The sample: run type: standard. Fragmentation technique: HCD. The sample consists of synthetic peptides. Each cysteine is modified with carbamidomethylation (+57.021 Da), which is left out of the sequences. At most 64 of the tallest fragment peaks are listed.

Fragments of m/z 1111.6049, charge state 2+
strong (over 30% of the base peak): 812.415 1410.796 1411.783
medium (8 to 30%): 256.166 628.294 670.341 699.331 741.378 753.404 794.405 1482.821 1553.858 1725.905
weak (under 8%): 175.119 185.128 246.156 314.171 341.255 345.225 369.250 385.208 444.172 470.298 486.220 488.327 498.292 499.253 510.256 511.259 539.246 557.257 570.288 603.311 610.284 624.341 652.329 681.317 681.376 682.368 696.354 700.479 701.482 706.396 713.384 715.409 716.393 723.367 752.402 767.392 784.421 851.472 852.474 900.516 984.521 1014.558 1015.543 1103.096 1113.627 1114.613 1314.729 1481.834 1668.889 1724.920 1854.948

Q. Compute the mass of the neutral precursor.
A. By the relation M = (m/z − 1.00728) × 2, M is 2221.195 Da.

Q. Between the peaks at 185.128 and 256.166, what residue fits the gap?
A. gap=71.038; residue=alanine (A); residue mass=71.037

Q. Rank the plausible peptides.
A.
* LAALEGDAAPSLVDALLEQVAR (99%)

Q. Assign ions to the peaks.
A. 175.119 -> y1; 185.128 -> b2; 246.156 -> y2; 256.166 -> b3; 314.171 -> ALE internal; 341.255 -> a4; 345.225 -> y3; 369.250 -> b4; 385.208 -> AALE internal; 470.298 -> a5; 498.292 -> b5; 652.329 -> b7-H2O; 670.341 -> b7; 713.384 -> a8; 715.409 -> y6; 723.367 -> b8-H2O; 741.378 -> b8; 784.421 -> a9; 794.405 -> b9-H2O; 812.415 -> b9; 1014.558 -> y9; 1103.096 -> p-NH3^2; 1113.627 -> y10; 1410.796 -> y13; 1481.834 -> y14; 1724.920 -> y17